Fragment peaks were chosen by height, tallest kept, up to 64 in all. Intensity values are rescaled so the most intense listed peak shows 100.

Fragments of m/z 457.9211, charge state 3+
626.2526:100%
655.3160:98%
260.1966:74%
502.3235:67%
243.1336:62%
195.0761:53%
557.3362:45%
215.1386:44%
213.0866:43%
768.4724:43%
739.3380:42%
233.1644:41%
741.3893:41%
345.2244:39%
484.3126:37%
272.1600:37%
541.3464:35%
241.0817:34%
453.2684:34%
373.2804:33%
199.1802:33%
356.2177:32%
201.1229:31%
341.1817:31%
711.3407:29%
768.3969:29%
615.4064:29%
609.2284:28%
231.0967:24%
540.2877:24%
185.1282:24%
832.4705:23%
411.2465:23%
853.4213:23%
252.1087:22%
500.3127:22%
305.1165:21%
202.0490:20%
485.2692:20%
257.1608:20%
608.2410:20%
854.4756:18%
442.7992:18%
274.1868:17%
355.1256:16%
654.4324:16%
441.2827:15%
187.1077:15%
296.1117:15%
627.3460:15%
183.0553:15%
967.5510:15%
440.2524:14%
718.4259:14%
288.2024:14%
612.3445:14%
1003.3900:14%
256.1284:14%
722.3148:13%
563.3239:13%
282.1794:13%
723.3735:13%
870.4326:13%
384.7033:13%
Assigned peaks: 260.1966 [y2] | 373.2804 [y3] | 502.3235 [y4] | 615.4064 [y5] | 442.7992 [y7^2] | 500.3127 [y8^2] | 557.3362 [y9^2] | 870.4326 [b7] | 484.3126 [y4-18] | 241.0817 [b2-18] | 355.1256 [b3-18] | 626.2526 [b5-18] | 739.3380 [b6-18] | 231.0967 [a2] | 356.2177 [int. LLE]
Candidates, best first:
  EENDRLLELLK (confidence 99%)
Modified residues: none
Elemental formula: C59H102N16O21
Theoretical neutral mass: 1370.7405 Da
Order not shown by the fragments: R5-L6, L10-K11

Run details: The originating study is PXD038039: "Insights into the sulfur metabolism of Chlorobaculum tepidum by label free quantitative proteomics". Taxonomy: Chlorobaculum tepidum TLS. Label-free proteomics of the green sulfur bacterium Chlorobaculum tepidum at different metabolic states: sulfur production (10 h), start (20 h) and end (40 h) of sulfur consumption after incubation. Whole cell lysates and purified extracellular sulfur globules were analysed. Lysis in S-TRAP buffer, TCEP/IAA, S-TRAP digestion, C18 desalting; nanoLC (C18, 45 min gradient for globules, 180 min for cells) on Orbitrap Fusion Lumos, DDA, HCD. The sample: material: whole cell lysate; time: 40 hours post incubation. The proteins underwent trypsin digestion. Frag. method: HCD.